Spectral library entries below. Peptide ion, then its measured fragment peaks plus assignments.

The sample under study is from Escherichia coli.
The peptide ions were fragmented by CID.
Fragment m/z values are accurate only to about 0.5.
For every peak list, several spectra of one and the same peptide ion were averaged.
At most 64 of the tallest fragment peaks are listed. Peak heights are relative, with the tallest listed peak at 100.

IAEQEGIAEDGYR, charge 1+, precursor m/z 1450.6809
mz=482.10; rel=2.0
mz=491.40; rel=1.0
mz=492.20; rel=1.6
mz=493.30; rel=3.0
mz=510.20; rel=19.3; assignment=y_4+
mz=524.20; rel=1.2
mz=539.10; rel=1.3
mz=593.20; rel=1.3
mz=595.20; rel=1.1
mz=610.30; rel=2.3
mz=621.30; rel=1.6
mz=628.20; rel=1.8
mz=639.30; rel=2.6
mz=693.20; rel=2.2
mz=699.10; rel=1.1
mz=706.20; rel=1.0
mz=710.30; rel=5.3
mz=723.30; rel=1.4
mz=724.30; rel=1.1
mz=725.20; rel=1.6
mz=741.30; rel=2.9
mz=746.20; rel=1.1
mz=794.30; rel=1.4
mz=805.30; rel=1.3
mz=812.30; rel=1.2
mz=823.30; rel=3.1; assignment=y_7+
mz=845.30; rel=2.0
mz=862.20; rel=4.5
mz=863.40; rel=7.1
mz=880.30; rel=100.0; assignment=y_8+
mz=923.30; rel=1.1
mz=941.20; rel=1.8
mz=991.30; rel=3.7
mz=992.30; rel=1.3
mz=1009.30; rel=5.9; assignment=y_9+
mz=1038.20; rel=1.2
mz=1056.20; rel=2.3
mz=1059.30; rel=1.3
mz=1101.30; rel=5.5
mz=1102.30; rel=3.5
mz=1119.30; rel=24.8; assignment=y_10-H2O+
mz=1120.30; rel=53.9; assignment=y_10-NH3+
mz=1137.30; rel=41.8; assignment=y_10+
mz=1248.30; rel=8.5; assignment=y_11-H2O+ or a_12+
mz=1249.30; rel=1.3
mz=1258.10; rel=1.9
mz=1266.30; rel=12.8; assignment=y_11+
mz=1276.30; rel=2.8
mz=1337.30; rel=5.3
mz=1372.30; rel=1.1
mz=1388.40; rel=2.8
mz=1390.30; rel=4.3
mz=1404.50; rel=1.1
mz=1405.50; rel=1.0
mz=1406.40; rel=1.5
mz=1408.30; rel=5.0
mz=1414.40; rel=5.3
mz=1415.30; rel=9.0
mz=1416.40; rel=1.3
mz=1420.30; rel=7.5
mz=1421.30; rel=5.7
mz=1432.30; rel=77.5; assignment=p-H2O+
mz=1433.30; rel=36.7
mz=1434.20; rel=1.5
Confidence: almost certain

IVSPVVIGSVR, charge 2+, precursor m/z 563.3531
mz=184.70; rel=1.2
mz=185.30; rel=6.1; assignment=a_2+
mz=187.20; rel=2.9
mz=213.20; rel=14.0; assignment=b_2+
mz=266.20; rel=1.4
mz=274.20; rel=2.3; assignment=y_2+
mz=288.60; rel=5.2
mz=300.10; rel=9.6; assignment=b_3+
mz=317.40; rel=1.1
mz=328.90; rel=2.0
mz=361.30; rel=10.3; assignment=y_3+
mz=367.30; rel=1.1
mz=413.80; rel=22.7; assignment=y_8++
mz=414.40; rel=9.0
mz=415.40; rel=2.3
mz=418.30; rel=26.8; assignment=y_4+
mz=419.40; rel=6.3; assignment=y_4+ M+1
mz=437.30; rel=5.5
mz=448.40; rel=75.6; assignment=y_9-H2O++
mz=449.50; rel=14.4
mz=457.30; rel=99.9; assignment=y_9++
mz=457.90; rel=12.5
mz=478.30; rel=1.2; assignment=b_5-H2O+
mz=496.20; rel=5.1; assignment=b_5+
mz=517.40; rel=1.9
mz=530.10; rel=9.9
mz=531.40; rel=22.4; assignment=y_5+
mz=532.20; rel=5.8
mz=540.00; rel=4.3
mz=545.20; rel=11.8
mz=546.10; rel=11.0
mz=554.40; rel=50.1; assignment=p-H2O++
mz=578.30; rel=3.2
mz=591.20; rel=2.9
mz=595.20; rel=4.5; assignment=b_6+
mz=630.30; rel=10.2; assignment=y_6+
mz=631.40; rel=3.8; assignment=y_6+ M+1
mz=669.50; rel=2.3
mz=708.30; rel=8.4; assignment=b_7+
mz=709.10; rel=5.0
mz=729.60; rel=2.9; assignment=y_7+
mz=765.30; rel=6.4; assignment=b_8+
mz=766.60; rel=4.9
mz=824.70; rel=7.5
mz=826.50; rel=49.2; assignment=y_8+
mz=827.60; rel=20.4; assignment=y_8+ M+1
mz=865.30; rel=2.4
mz=879.60; rel=2.9
mz=913.50; rel=100.0; assignment=y_9+
mz=914.50; rel=37.9; assignment=y_9+ M+1
mz=1012.40; rel=3.5; assignment=y_10+
mz=1013.70; rel=5.0
Confidence: almost certain

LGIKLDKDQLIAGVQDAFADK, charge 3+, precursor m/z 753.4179
mz=551.20; rel=16.2; assignment=y_5+
mz=554.50; rel=12.2
mz=562.90; rel=20.4; assignment=b_10++
mz=563.70; rel=11.4
mz=589.80; rel=14.3
mz=596.70; rel=10.7
mz=598.90; rel=23.5
mz=605.50; rel=18.3
mz=606.10; rel=14.0
mz=610.40; rel=11.9
mz=611.20; rel=15.1
mz=619.50; rel=63.6; assignment=b_11++
mz=640.50; rel=28.3; assignment=b_6+
mz=641.20; rel=17.7
mz=646.50; rel=19.2
mz=655.00; rel=59.5; assignment=b_12++
mz=655.50; rel=25.2
mz=666.30; rel=15.9; assignment=y_6+
mz=681.80; rel=11.7
mz=683.30; rel=18.8
mz=708.40; rel=10.6
mz=718.70; rel=18.9
mz=720.10; rel=15.6
mz=724.20; rel=12.3
mz=727.10; rel=25.4
mz=732.20; rel=13.1
mz=733.20; rel=44.3; assignment=b_14++
mz=733.90; rel=29.4
mz=735.60; rel=45.5
mz=736.60; rel=24.4
mz=737.50; rel=11.9
mz=738.40; rel=11.5
mz=739.10; rel=16.0
mz=739.60; rel=24.3
mz=740.50; rel=18.6
mz=741.70; rel=22.1
mz=742.50; rel=13.5
mz=777.30; rel=15.3
mz=794.40; rel=25.9; assignment=y_7+
mz=797.00; rel=14.0; assignment=b_15++
mz=854.70; rel=19.9; assignment=b_16++
mz=855.20; rel=11.9
mz=890.50; rel=11.8
mz=893.50; rel=22.4; assignment=y_8+
mz=899.10; rel=10.8
mz=924.10; rel=13.6; assignment=y_17++
mz=924.70; rel=13.7
mz=934.00; rel=30.2
mz=943.20; rel=11.0
mz=950.40; rel=92.5; assignment=y_9+
mz=951.50; rel=42.5; assignment=y_9+ M+1
mz=952.20; rel=15.3
mz=954.40; rel=16.1
mz=963.70; rel=14.2; assignment=b_18++
mz=969.60; rel=32.6
mz=988.40; rel=11.3; assignment=y_18++
mz=1021.20; rel=100.0
mz=1022.50; rel=39.5
mz=1023.50; rel=12.7
mz=1025.50; rel=12.9
mz=1056.70; rel=18.2; assignment=b_20++
mz=1057.60; rel=11.9
mz=1134.60; rel=27.0; assignment=y_11+
mz=1135.60; rel=12.8; assignment=y_11+ M+1
Confidence: almost certain